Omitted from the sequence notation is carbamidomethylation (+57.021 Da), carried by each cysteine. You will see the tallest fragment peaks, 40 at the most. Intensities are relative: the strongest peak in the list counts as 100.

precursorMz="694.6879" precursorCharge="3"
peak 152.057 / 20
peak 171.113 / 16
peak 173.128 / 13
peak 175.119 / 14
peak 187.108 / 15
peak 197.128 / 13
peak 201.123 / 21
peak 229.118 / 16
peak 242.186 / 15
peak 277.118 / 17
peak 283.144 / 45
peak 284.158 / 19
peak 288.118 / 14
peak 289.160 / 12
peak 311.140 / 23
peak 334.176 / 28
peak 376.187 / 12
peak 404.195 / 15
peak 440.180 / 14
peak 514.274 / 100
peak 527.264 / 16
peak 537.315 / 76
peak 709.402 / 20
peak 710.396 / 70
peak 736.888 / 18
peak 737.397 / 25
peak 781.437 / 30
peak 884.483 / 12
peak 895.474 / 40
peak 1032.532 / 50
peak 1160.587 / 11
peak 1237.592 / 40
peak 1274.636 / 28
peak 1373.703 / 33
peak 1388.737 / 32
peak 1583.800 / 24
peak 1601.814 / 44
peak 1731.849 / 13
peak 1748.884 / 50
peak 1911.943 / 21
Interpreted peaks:
| m/z | ion |
|---|---|
| 175.119 | y1 |
| 289.160 | y3 |
| 514.274 | y5 |
| 710.396 | y7 |
| 781.437 | y8 |
| 895.474 | y9 |
| 1032.532 | y10 |
| 1160.587 | y11 |
| 1274.636 | y12 |
| 1373.703 | y13 |
| 736.888 | y14(2+) |
| 1601.814 | y15 |
| 1748.884 | y16 |
| 1911.943 | y17 |
| 171.113 | b2 |
| 334.176 | b3 |
| 1583.800 | y15-H2O |
| 1731.849 | y16-NH3 |
| 197.128 | internal PV |
| 201.123 | internal EV-CO |
| 229.118 | internal EV |
| 277.118 | internal FE |
| 283.144 | internal YF-CO |
| 311.140 | internal YF |
| 376.187 | internal FEV |
| 440.180 | internal YFE |
Leading candidate: GIYFEVVNQHNAPVPQGGR
ID confidence: confident, 99%
Modified residues: none; Monoisotopic mass: 2081.0443 Da; Share of listed intensity explained: 70%; Bonds covered: 14 of 18; Specificity: one end was not made by the enzyme

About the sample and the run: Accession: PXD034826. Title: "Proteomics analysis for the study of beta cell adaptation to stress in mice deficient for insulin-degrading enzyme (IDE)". The sample is from Mus musculus. Proteins were subjected to digestion with trypsin. Recorded on timsTOF. Note that fragments of known charge are reported as if singly charged.